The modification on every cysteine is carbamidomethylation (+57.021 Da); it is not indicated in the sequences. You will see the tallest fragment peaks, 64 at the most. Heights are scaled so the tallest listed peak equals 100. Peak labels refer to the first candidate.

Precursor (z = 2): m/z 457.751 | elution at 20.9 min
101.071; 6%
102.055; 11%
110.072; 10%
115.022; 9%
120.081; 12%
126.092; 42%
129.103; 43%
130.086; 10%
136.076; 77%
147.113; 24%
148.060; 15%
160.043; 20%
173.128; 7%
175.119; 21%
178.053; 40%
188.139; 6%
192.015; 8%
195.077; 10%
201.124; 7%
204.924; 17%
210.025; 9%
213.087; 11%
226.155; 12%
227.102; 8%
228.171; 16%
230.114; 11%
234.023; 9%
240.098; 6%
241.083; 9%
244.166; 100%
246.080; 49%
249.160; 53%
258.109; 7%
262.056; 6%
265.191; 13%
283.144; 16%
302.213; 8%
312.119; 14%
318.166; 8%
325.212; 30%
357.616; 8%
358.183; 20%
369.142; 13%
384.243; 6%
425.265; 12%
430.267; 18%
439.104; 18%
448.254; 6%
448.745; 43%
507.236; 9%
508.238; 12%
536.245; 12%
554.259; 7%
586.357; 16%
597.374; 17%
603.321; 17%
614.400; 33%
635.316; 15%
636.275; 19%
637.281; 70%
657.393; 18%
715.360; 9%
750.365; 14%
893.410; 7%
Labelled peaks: 147.11: y1, 244.17: y2, 430.27: y4, 586.36: y6, 657.39: y7, 258.11: b2, 129.10: y1-H2O, 130.09: y1-NH3, 226.16: y2-H2O, 240.10: b2-H2O, 241.08: b2-NH3, 312.12: b3-NH3, 369.14: b4-NH3, 554.26: b6-H2O, 101.07: a1, 230.11: a2, 448.75: precursor-H2O^2+, 102.06: imm. E
Possible peptides:
1) QEAGVSVPK	99%
Mods: none
Molecular formula: C39H67N11O14
Monoisotopic mass: 913.4869 Da
Explained intensity: 30%
Bond coverage: 5 of 8
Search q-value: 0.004
From protein: Succinate--CoA ligase [ADP-forming] subunit beta, mitochondrial (SUCLA2, Q9P2R7)
Position in protein: 65-73
Precursor neutral mass: 913.487 Da

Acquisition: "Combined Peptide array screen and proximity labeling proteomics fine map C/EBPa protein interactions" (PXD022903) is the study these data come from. The sample was prepared from Homo sapiens. Conditions of this sample: strain: NB4; material: cells; extract: neutravidin pulldown of biotinylated proteins; method: BioID, label-free DDA, Q Exactive HF-X. The protease here was trypsin. Fragmentation technique: HCD.